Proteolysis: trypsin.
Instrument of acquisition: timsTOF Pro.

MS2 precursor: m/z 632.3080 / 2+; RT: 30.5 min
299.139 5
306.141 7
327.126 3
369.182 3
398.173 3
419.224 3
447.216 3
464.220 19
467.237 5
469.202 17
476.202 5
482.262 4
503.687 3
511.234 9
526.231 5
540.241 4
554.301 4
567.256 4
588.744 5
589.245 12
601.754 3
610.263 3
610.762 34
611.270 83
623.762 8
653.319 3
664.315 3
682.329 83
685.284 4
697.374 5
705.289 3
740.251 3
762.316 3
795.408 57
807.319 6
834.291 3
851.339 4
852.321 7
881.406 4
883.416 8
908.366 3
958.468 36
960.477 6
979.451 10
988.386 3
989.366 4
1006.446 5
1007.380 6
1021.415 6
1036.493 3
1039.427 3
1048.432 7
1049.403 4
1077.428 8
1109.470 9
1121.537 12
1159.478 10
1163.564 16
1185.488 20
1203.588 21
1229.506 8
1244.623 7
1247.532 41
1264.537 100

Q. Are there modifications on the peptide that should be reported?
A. Negative.

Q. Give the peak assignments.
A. 464.220 -> y5, 682.329 -> y7 +AF, 795.408 -> y8 +I, 958.468 -> y9 +Y, 1121.537 -> y10 +Y, 306.141 -> b3 +AAY, 469.202 -> b4 +Y, 653.319 -> b6 +IA

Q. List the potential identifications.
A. AAYYIAFGPHGP (99%)

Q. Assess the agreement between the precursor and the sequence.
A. From the calculated m/z, 632.3115, an error of -5.5 ppm follows.